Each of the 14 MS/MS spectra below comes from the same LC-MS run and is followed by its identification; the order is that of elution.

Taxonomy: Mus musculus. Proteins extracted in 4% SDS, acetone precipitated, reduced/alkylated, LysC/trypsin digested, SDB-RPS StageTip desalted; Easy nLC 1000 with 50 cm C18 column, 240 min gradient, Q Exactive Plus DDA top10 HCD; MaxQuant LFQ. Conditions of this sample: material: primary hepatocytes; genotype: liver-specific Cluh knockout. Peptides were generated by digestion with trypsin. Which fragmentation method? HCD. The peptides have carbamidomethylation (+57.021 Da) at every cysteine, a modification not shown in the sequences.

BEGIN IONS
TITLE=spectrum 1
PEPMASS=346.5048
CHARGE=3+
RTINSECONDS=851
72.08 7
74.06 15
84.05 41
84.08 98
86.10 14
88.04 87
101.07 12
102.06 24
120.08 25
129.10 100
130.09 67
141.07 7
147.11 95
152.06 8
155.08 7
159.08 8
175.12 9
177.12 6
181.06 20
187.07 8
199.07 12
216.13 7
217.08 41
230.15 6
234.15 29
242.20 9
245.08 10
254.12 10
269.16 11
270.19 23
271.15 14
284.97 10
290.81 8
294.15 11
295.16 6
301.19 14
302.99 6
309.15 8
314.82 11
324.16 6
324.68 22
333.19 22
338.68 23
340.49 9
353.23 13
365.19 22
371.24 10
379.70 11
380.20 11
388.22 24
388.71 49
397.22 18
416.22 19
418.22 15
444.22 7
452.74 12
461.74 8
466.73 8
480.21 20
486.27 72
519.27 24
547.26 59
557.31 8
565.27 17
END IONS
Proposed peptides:
* DEQQRFSK	confident
Backbone bonds with an ion: 6 of 7; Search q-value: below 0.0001; Residues whose order the peaks leave open: R5-F6
Peak labels: 74.06 y1 2+, 84.05 Imm-E-H2O, 84.08 Imm-K-NH3, 88.04 a1, 101.07 Imm-Q, 102.06 Imm-E, 120.08 Imm-F, 129.10 y1-H2O, 130.09 y1-NH3, 147.11 y1, 216.13 y2-H2O, 217.08 a2, 234.15 y2, 245.08 b2, 269.16 y4 2+, 324.68 y5-NH3 2+, 333.19 y5 2+, 388.22 y6-H2O 2+, 388.71 y6-NH3 2+, 397.22 y6 2+, 452.74 y7-H2O 2+, 461.74 y7 2+, 519.27 QRFS internal

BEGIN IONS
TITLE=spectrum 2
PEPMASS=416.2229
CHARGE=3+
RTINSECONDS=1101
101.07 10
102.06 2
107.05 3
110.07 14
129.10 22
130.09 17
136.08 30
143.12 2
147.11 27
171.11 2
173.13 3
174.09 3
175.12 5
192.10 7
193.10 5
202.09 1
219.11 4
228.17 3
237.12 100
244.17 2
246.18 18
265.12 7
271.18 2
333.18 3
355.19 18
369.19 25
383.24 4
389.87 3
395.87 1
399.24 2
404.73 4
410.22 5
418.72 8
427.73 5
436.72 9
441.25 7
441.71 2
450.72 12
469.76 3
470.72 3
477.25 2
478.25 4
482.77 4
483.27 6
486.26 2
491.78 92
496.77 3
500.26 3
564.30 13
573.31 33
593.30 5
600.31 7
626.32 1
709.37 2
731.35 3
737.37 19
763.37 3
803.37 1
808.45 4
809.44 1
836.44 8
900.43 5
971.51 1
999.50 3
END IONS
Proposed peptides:
* TYTVRNEHVK	confident
Backbone bonds with an ion: 7 of 9; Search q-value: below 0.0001; Residues whose order the peaks leave open: V4-R5, N6-E7
Peak labels: 102.06 Imm-E, 110.07 Imm-H, 129.10 y1-H2O, 130.09 y1-NH3, 136.08 Imm-Y, 147.11 y1, 228.17 y2-H2O, 237.12 a2, 246.18 y2, 265.12 b2, 383.24 y3, 410.22 p-H2O 3+, 441.25 y7 2+, 482.77 y8-H2O 2+, 491.78 y8 2+, 564.30 y9-H2O 2+, 573.31 y9 2+, 626.32 y5

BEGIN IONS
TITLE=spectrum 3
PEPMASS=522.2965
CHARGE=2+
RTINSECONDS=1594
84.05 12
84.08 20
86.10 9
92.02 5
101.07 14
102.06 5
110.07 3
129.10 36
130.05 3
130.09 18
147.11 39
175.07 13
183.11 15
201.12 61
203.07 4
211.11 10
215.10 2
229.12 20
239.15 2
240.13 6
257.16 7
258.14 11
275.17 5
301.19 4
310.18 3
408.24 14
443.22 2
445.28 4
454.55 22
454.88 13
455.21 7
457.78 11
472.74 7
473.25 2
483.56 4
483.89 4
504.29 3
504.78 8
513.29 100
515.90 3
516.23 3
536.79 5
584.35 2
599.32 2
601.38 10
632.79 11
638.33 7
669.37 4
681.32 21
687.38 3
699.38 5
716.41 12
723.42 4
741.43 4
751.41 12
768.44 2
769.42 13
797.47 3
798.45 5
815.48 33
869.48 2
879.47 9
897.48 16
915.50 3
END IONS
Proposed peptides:
* EVVDRGLQK	confident
Backbone bonds with an ion: 7 of 8; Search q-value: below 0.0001; Residues whose order the peaks leave open: G6-L7
Peak labels: 84.05 Imm-E-H2O, 84.08 Imm-K-NH3, 86.10 Imm-L/I, 101.07 Imm-Q, 102.06 a1, 129.10 y1-H2O, 130.09 y1-NH3, 147.11 y1, 201.12 a2, 211.11 b2-H2O, 215.10 VD internal, 229.12 b2, 257.16 y2-H2O, 258.14 y2-NH3, 275.17 y2, 301.19 y5 2+, 310.18 b3-H2O, 408.24 y7 2+, 443.22 b4, 445.28 y4, 457.78 y8 2+, 513.29 p-H2O 2+, 584.35 y5-NH3, 599.32 b5, 601.38 y5, 638.33 b6-H2O, 699.38 y6-NH3, 716.41 y6, 741.43 a7, 751.41 b7-H2O, 769.42 b7, 797.47 y7-H2O, 798.45 y7-NH3, 815.48 y7, 869.48 a8, 879.47 b8-H2O, 897.48 b8

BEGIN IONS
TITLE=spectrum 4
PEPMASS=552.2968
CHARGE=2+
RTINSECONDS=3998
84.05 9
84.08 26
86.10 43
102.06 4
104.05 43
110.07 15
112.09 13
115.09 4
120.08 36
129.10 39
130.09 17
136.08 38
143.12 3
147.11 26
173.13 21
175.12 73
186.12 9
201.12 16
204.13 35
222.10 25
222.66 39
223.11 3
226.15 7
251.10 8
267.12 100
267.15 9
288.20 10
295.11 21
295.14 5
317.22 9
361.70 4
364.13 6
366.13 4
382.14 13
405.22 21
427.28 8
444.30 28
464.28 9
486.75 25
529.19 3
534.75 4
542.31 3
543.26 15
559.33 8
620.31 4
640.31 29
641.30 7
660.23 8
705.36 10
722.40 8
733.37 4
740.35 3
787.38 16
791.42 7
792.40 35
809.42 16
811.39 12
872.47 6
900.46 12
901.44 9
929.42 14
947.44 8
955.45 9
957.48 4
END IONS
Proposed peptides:
* RAAPEDFLGK	fairly confident
Backbone bonds with an ion: 4 of 9; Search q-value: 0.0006; Residues whose order the peaks leave open: R1-D6
Peak labels: 84.05 Imm-E-H2O, 84.08 Imm-K-NH3, 86.10 Imm-L/I, 102.06 Imm-E, 112.09 Imm-R-NH3, 120.08 Imm-F, 129.10 y1-H2O, 130.09 y1-NH3, 147.11 y1, 186.12 y2-H2O, 204.13 y2, 317.22 y3, 464.28 y4, 640.31 b6, 787.38 b7, 872.47 a8, 900.46 b8, 957.48 b9

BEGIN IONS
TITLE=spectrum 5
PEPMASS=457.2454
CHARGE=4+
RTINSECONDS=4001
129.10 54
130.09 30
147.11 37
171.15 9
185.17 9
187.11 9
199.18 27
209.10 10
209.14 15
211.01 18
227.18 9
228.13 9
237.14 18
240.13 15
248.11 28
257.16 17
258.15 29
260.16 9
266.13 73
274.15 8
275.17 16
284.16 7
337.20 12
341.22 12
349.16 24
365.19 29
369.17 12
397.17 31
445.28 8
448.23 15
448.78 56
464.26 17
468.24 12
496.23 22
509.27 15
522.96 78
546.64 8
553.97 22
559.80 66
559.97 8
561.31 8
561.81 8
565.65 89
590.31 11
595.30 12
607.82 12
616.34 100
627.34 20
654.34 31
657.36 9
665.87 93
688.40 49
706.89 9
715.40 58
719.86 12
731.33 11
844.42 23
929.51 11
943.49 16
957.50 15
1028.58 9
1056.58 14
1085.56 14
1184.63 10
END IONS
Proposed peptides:
* MGAHVVLTARSEEGLQK	confident
Backbone bonds with an ion: 12 of 16; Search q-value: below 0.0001; Residues whose order the peaks leave open: A9-E13
Peak labels: 129.10 y1-H2O, 130.09 y1-NH3, 147.11 y1, 209.10 AH internal, 209.14 HV-CO internal, 237.14 HV internal, 257.16 y2-H2O, 258.15 y2-NH3, 266.13 GAH internal, 275.17 y2, 365.19 GAHV internal, 369.17 a4, 397.17 b4, 445.28 y4, 468.24 a5, 496.23 b5, 509.27 y9 2+, 522.96 y14 3+, 546.64 y15 3+, 559.80 y10 2+, 565.65 y16 3+, 595.30 b6, 607.82 y11-NH3 2+, 616.34 y11 2+, 657.36 y12-NH3 2+, 665.87 y12 2+, 706.89 y13-NH3 2+, 715.40 y13 2+, 719.86 b14 2+

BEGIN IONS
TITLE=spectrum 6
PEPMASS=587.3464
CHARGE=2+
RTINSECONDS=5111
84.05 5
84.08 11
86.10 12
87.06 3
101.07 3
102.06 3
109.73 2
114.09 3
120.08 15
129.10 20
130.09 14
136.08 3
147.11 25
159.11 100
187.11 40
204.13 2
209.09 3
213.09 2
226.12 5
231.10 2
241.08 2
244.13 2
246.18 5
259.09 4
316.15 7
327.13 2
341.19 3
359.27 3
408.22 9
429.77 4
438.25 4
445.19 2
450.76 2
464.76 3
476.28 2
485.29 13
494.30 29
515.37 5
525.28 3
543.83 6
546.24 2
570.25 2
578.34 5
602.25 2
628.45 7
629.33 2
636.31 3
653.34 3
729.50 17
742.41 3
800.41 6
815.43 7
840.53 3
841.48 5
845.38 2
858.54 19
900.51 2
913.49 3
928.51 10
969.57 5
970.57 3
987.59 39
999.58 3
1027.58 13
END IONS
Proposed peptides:
* SVEETLRLVK	confident
Backbone bonds with an ion: 9 of 9; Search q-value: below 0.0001; Residues whose order the peaks leave open: none
Peak labels: 84.05 Imm-E-H2O, 84.08 Imm-K-NH3, 86.10 Imm-L/I, 102.06 Imm-E, 129.10 y1-H2O, 130.09 y1-NH3, 147.11 y1, 159.11 a2, 187.11 b2, 213.09 ET-H2O internal, 231.10 ET internal, 241.08 EE-H2O internal, 246.18 y2, 259.09 EE internal, 316.15 b3, 359.27 y3, 408.22 b7 2+, 429.77 y7 2+, 445.19 b4, 464.76 b8 2+, 485.29 y8-H2O 2+, 494.30 y8 2+, 515.37 y4, 543.83 y9 2+, 546.24 b5, 578.34 p-H2O 2+, 628.45 y5, 729.50 y6, 815.43 b7, 840.53 y7-H2O, 858.54 y7, 900.51 a8, 928.51 b8, 969.57 y8-H2O, 970.57 y8-NH3, 987.59 y8, 999.58 a9, 1027.58 b9

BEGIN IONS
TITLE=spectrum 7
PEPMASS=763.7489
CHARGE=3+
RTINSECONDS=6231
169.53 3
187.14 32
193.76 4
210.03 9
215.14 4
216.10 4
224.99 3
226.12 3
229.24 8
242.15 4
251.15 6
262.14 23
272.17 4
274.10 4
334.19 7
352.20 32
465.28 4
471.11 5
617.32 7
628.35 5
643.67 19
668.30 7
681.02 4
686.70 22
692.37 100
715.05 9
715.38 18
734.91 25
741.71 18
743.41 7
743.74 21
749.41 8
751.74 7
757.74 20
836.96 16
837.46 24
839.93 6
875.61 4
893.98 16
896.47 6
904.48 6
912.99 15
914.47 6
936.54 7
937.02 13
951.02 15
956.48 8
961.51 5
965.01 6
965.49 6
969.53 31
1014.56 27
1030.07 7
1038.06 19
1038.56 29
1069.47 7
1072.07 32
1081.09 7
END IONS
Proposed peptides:
* TIHLSSIRPPRLEGDNIQDK	fairly confident
Backbone bonds with an ion: 7 of 19; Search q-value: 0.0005; Residues whose order the peaks leave open: T1-I2, S5-D15, I17-Q18
Peak labels: 187.14 a2, 215.14 b2, 262.14 y2, 334.19 b3-H2O, 352.20 b3, 465.28 b4, 617.32 y5, 692.37 y18 3+, 757.74 p-H2O 3+, 836.96 b15 2+, 837.46 b15 2+ M+1, 893.98 b16 2+, 904.48 y16-NH3 2+, 912.99 y16 2+, 969.53 y17 2+, 1014.56 b18 2+, 1038.06 y18 2+, 1038.56 y18 2+ M+1, 1072.07 b19 2+

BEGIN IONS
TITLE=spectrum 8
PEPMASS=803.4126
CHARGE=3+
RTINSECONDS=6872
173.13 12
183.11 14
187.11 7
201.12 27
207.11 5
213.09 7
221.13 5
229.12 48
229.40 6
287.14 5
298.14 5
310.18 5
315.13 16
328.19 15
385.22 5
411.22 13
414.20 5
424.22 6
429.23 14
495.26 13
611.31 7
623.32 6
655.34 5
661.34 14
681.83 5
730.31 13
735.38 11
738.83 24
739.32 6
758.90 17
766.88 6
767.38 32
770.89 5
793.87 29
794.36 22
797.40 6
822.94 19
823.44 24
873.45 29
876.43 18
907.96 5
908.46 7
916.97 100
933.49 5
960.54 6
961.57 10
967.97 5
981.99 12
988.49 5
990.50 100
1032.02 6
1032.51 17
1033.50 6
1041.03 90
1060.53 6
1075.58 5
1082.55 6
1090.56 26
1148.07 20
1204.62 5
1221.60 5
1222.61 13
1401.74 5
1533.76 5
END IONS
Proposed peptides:
* LDVTFSTQSALLRSEHQANYK	confident
Backbone bonds with an ion: 11 of 20; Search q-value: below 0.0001; Residues whose order the peaks leave open: T7-Q8, S9-H16, Y20-K21
Peak labels: 201.12 a2, 229.12 b2, 287.14 QSA internal, 310.18 y2, 328.19 b3, 411.22 b4-H2O, 424.22 y3, 429.23 b4, 495.26 y4, 623.32 y5, 758.90 y13 2+, 873.45 y15 2+, 907.96 y16-H2O 2+, 908.46 y16-NH3 2+, 916.97 y16 2+, 981.99 y17-NH3 2+, 990.50 y17 2+, 1032.02 y18-H2O 2+, 1032.51 b10-H2O, 1041.03 y18 2+, 1090.56 y19 2+, 1148.07 y20 2+, 1204.62 p 2+

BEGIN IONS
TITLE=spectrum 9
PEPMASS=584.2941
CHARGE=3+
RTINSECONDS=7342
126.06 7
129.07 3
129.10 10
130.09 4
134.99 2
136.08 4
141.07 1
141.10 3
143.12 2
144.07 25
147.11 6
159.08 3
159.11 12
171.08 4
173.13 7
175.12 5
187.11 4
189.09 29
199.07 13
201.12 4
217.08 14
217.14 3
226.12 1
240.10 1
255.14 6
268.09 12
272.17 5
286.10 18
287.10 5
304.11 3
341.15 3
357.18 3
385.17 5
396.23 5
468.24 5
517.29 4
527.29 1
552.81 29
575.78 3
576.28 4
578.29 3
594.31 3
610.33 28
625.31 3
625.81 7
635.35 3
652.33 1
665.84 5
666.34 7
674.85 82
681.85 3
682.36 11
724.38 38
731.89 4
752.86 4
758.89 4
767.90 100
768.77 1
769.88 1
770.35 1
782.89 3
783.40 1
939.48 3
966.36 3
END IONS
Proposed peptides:
* DTSVEDALERTYVPR	confident
Backbone bonds with an ion: 10 of 14; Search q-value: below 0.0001; Residues whose order the peaks leave open: D1-T2, L8-E9, T11-V13
Peak labels: 136.08 Imm-Y, 159.11 SV-CO internal, 175.12 y1, 187.11 SV internal, 189.09 a2, 199.07 b2-H2O, 217.08 b2, 255.14 y2-NH3, 272.17 y2, 286.10 b3-H2O, 304.11 b3, 385.17 b4-H2O, 396.23 y6 2+, 517.29 y8 2+, 552.81 y9 2+, 578.29 p-H2O 3+, 610.33 y10 2+, 635.35 y5, 665.84 y11-H2O 2+, 666.34 y11-NH3 2+, 674.85 y11 2+, 724.38 y12 2+, 758.89 y13-H2O 2+, 767.90 y13 2+

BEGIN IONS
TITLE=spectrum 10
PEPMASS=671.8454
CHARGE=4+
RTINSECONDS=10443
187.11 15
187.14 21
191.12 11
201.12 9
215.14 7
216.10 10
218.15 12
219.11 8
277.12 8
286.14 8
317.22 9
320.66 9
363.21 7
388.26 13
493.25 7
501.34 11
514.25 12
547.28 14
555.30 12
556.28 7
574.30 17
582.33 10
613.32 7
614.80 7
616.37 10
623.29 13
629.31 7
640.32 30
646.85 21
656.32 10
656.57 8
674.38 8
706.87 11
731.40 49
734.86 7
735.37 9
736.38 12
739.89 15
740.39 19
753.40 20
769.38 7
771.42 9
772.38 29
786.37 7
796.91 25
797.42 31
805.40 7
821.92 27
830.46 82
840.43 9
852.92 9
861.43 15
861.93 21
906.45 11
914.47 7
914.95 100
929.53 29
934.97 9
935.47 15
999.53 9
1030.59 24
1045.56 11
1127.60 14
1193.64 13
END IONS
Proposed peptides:
* QIHNFISTSTFSQYTVVDDIAVAK	confident
Backbone bonds with an ion: 13 of 23; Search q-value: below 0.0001; Residues whose order the peaks leave open: Q1-N4, S7-Q13, A23-K24
Peak labels: 201.12 y2-NH3, 218.15 y2, 317.22 y3, 320.66 b5 2+, 388.26 y4, 493.25 b4, 501.34 y5, 556.28 b10-H2O 2+, 616.37 y6, 623.29 b5-NH3, 640.32 b5, 731.40 y7, 736.38 b6-NH3, 753.40 b6, 830.46 y8, 929.53 y9, 1030.59 y10, 1193.64 y11

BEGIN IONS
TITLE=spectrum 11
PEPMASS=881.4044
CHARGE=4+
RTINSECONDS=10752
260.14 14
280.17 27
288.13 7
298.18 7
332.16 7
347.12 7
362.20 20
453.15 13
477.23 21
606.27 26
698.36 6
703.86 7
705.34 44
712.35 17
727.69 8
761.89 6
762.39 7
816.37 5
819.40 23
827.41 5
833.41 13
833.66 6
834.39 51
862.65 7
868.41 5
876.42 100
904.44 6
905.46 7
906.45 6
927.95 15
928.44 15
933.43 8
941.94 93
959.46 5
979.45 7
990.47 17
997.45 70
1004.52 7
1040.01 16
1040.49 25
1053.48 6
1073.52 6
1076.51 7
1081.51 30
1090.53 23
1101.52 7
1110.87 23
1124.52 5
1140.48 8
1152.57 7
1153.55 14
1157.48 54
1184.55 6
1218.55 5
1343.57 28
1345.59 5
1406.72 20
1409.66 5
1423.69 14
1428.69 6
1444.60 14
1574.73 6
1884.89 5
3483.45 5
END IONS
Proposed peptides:
* SMLLNYQHHWIVDNMPVTWCYEVEDSQK	confident
Backbone bonds with an ion: 17 of 27; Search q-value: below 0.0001; Residues whose order the peaks leave open: S1-L3, L4-H9, W10-I11, S26-K28
Peak labels: 260.14 TW-CO internal, 280.17 PVT-H2O internal, 288.13 TW internal, 298.18 PVT internal, 332.16 b3, 347.12 WC internal, 362.20 y3, 453.15 CYE internal, 477.23 y4, 606.27 y5, 705.34 y6, 712.35 b11 2+, 761.89 b12 2+, 762.39 b12 2+ M+1, 816.37 y7-H2O, 819.40 b13 2+, 834.39 y7, 876.42 b14 2+, 933.43 b15-NH3 2+, 941.94 b15 2+, 979.45 y8-H2O, 990.47 b16 2+, 997.45 y8, 1040.01 b17 2+, 1081.51 b18-H2O 2+, 1090.53 b18 2+, 1124.52 b9, 1157.48 y9, 1343.57 y10, 1423.69 b11, 1444.60 y11

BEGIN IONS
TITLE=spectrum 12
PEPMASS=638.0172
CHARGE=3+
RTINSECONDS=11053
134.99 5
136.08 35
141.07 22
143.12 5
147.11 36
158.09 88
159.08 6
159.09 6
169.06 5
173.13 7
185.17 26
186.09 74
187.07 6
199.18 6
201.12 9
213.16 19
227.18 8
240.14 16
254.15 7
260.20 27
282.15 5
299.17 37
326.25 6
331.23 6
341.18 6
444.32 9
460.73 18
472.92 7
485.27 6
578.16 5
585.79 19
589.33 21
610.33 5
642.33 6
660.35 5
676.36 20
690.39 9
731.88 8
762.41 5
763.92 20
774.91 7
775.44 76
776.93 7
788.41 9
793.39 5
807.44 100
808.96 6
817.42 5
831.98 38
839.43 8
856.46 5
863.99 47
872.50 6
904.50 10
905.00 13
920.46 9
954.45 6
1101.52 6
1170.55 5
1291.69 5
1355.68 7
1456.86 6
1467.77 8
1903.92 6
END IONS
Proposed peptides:
* NAISFQM[+15.9949]YRDIILALK	confident
Backbone bonds with an ion: 8 of 15; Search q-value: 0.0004; Residues whose order the peaks leave open: N1-A2, Q6-I12
Peak labels: 136.08 Imm-Y, 147.11 y1, 158.09 a2, 169.06 b2-NH3, 173.13 IS-CO internal, 186.09 b2, 199.18 II-CO internal, 201.12 IS internal, 227.18 II internal, 260.20 y2, 282.15 b3-NH3, 299.17 b3, 331.23 y3, 444.32 y4, 690.39 y11 2+, 763.92 y12 2+, 775.44 y13-CH4SO 2+, 807.44 y13 2+, 831.98 y14-CH4SO 2+, 863.99 y14 2+

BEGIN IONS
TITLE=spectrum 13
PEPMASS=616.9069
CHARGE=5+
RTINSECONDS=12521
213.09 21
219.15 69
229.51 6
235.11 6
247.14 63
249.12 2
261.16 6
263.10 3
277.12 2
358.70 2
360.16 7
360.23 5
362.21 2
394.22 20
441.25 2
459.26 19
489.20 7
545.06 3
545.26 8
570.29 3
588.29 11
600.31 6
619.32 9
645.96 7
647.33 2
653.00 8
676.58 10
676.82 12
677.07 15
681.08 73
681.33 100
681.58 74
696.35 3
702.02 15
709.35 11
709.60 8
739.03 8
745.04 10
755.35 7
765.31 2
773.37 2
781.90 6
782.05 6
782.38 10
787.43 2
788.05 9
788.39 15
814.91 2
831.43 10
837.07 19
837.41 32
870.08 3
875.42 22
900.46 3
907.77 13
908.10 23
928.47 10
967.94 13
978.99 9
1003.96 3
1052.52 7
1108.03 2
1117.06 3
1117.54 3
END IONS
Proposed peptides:
* FVIPDFEEFTGHVDRIFEDAKEPTGGK	confident
Backbone bonds with an ion: 18 of 26; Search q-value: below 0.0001; Residues whose order the peaks leave open: F1-V2, D14-D19, G25-K27
Peak labels: 213.09 PD internal, 219.15 a2, 235.11 DF-CO internal, 247.14 b2, 249.12 FT internal, 261.16 y3, 263.10 DF internal, 277.12 FE internal, 358.70 y7 2+, 360.16 PDF internal, 360.23 b3, 362.21 y4, 394.22 y8 2+, 441.25 y5-H2O, 459.26 y5, 489.20 PDFE internal, 545.06 y24 5+, 545.26 y24 5+ M+1, 570.29 y6-H2O, 588.29 y6, 600.31 y16 3+, 619.32 y17 3+, 653.00 y18 3+, 702.02 y19 3+, 745.04 y20 3+, 765.31 PDFEEF internal, 781.90 y14 2+, 787.43 y8, 788.05 y21 3+, 788.39 y21 3+ M+1, 831.43 y15 2+, 837.07 y22 3+, 837.41 y22 3+ M+1, 875.42 y23 3+, 907.77 y24 3+, 908.10 y24 3+ M+1, 928.47 y17 2+, 978.99 y18 2+, 1052.52 y19 2+, 1108.03 y20-H2O 2+, 1117.06 y20 2+

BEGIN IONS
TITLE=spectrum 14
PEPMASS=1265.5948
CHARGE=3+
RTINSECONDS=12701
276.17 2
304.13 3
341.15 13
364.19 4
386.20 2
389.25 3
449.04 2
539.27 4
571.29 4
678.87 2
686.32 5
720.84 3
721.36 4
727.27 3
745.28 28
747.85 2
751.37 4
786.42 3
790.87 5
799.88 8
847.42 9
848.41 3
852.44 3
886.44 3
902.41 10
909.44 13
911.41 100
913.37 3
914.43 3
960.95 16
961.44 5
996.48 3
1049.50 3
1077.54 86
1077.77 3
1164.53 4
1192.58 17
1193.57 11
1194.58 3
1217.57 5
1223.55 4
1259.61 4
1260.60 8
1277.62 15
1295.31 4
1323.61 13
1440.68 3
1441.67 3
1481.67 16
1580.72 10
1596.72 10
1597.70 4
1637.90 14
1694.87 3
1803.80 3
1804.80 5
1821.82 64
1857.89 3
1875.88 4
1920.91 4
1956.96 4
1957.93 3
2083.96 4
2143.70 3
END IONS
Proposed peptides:
* SLYPLM[+15.9949]NVDDLYGTLYVPQDGTMDPAGTCTTLTR	confident
Backbone bonds with an ion: 19 of 33; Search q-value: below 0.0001; Residues whose order the peaks leave open: S1-Y3, P4-M6, N7-D9, G13-L15, P18-Q19, G21-T22, P25-A26, C29-T31, T33-R34
Peak labels: 276.17 y2, 341.15 PQD internal, 364.19 b3, 389.25 y3, 539.27 y10 2+, 571.29 PLM[+15.9949]NV internal, 686.32 PLM[+15.9949]NVD internal, 721.36 b6, 751.37 y6, 852.44 y7, 902.41 y17-H2O 2+, 909.44 y8, 911.41 y17 2+, 960.95 y18 2+, 1049.50 b9, 1077.54 y10, 1164.53 b10, 1192.58 y11, 1259.61 p-H2O 3+, 1260.60 b11-NH3, 1277.62 b11, 1323.61 y12, 1440.68 b12, 1481.67 y14, 1580.72 b14-H2O, 1596.72 y15, 1803.80 y17-H2O, 1804.80 y17-NH3, 1821.82 y17, 1857.89 b16-NH3, 1920.91 y18, 1956.96 b17-NH3, 2083.96 y19